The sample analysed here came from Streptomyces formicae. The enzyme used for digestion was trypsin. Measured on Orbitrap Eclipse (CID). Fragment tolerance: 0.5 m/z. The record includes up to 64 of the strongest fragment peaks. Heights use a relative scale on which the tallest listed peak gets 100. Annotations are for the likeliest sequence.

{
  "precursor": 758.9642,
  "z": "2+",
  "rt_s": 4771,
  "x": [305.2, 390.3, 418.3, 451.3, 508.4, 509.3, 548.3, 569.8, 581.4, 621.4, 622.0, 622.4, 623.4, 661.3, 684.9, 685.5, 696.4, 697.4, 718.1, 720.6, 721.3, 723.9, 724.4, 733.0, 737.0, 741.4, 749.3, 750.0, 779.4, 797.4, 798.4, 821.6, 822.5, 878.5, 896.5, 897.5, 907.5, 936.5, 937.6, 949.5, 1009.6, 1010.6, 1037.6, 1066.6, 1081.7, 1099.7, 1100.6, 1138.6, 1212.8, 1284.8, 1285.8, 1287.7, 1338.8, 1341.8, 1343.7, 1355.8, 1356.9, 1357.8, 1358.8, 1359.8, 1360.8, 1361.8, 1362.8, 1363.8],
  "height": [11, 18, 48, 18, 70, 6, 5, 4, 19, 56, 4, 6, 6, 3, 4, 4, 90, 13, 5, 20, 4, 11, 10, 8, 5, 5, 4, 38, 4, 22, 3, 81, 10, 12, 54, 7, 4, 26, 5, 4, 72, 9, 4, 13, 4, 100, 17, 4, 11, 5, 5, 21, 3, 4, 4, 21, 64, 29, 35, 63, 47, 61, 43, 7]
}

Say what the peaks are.
1099.7 → y7
696.4 → b3
821.6 → y5
1009.6 → b6
508.4 → y2
621.4 → y3
896.5 → b5
418.3 → b1
750.0 → prec-H2O(2+)
936.5 → y6
797.4 → b4
720.6 → y4
581.4 → b2
451.3 → y1
390.3 → a1
1100.6 → y7 isotope
1066.6 → b7
697.4 → b3 isotope
878.5 → b5-H2O
822.5 → y5 isotope
1010.6 → b6 isotope
897.5 → b5 isotope
509.3 → y2 isotope
937.6 → y6 isotope
1081.7 → y7-H2O
779.4 → b4-H2O
798.4 → b4 isotope

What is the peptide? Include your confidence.
[TMTpro]-IYDTVLGK[TMTpro]
P(correct): 0.99

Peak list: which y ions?
y1, y2, y3, y4, y5, y6 and y7.

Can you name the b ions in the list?
b1, b2, b3, b4, b5, b6 and b7.